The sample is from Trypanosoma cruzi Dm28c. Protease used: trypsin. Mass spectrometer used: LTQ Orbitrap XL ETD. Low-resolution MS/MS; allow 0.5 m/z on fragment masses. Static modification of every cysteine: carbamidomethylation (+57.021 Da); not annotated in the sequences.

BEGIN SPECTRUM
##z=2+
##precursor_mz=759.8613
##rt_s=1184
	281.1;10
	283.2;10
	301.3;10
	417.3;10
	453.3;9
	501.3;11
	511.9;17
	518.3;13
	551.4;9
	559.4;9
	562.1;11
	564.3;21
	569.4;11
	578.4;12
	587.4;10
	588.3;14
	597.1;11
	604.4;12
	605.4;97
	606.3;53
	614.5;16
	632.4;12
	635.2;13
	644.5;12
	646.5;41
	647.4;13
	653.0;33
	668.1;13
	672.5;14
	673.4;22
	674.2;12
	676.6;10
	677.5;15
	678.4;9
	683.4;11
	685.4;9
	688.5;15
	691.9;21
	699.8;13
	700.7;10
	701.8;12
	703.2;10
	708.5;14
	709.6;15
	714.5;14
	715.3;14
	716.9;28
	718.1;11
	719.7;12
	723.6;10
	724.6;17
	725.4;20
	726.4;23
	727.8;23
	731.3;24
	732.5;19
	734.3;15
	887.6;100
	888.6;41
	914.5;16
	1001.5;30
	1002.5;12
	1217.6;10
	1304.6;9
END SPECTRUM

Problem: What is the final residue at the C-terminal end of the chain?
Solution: R = arginine.

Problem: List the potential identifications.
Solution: TISSENPNASTNQR (99%)

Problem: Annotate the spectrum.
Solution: 417.3 is y3, 518.3 is b5 or y4, 587.4 is y5-H2O, 588.3 is y5-NH3, 604.4 is a6, 605.4 is y5, 632.4 is b6, 653.0 is y12 2+, 709.6 is y13 2+, 887.6 is y8, 888.6 is y8 iso1, 914.5 is b9, 1001.5 is y9, 1002.5 is y9 iso1, 1217.6 is y11, 1304.6 is y12

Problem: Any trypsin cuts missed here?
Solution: It has none.